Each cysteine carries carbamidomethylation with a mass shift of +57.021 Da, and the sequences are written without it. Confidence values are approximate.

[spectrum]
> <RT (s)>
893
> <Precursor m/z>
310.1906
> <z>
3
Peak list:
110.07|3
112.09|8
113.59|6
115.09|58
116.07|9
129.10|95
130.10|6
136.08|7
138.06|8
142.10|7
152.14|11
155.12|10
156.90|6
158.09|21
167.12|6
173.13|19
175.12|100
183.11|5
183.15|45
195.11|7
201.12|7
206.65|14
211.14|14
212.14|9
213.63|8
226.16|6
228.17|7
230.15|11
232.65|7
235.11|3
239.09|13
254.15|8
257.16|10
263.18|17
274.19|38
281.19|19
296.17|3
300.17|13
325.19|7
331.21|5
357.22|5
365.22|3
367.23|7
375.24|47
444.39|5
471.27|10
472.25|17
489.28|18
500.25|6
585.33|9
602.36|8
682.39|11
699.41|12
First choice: TKPLNTVR, 0.98
Modified residues: none | Theoretical neutral mass: 927.5502 Da | Explained intensity: 42% | Bond coverage: 6 of 7 | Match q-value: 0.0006 | Neutral mass: 927.550 Da | Order not fixed by the main ion series: T1-K2
Matched peaks: 112.09 -> immonium R-NH3; 158.09 -> y1-NH3; 175.12 -> y1; 212.14 -> b2-H2O; 230.15 -> b2; 257.16 -> y2-NH3; 274.19 -> y2; 325.19 -> int(PLN); 357.22 -> y3-H2O; 375.24 -> y3; 471.27 -> y4-H2O; 472.25 -> y4-NH3; 489.28 -> y4; 585.33 -> y5-NH3; 602.36 -> y5; 682.39 -> y6-NH3; 699.41 -> y6

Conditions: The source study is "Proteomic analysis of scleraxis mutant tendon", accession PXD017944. Taxonomy: Mus musculus. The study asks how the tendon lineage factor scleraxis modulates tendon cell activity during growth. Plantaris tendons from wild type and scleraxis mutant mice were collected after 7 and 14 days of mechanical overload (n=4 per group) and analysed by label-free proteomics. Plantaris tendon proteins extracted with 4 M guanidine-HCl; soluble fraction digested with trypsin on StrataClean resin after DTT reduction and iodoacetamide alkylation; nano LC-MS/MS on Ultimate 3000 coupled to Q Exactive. The sample: material: plantaris tendon; genotype: scleraxis mutant; treatment: mechanical overload; time: 7 days overload; extract: 4 M guanidine-HCl soluble fraction. The protease here was trypsin. The instrument in this experiment was Q Exactive.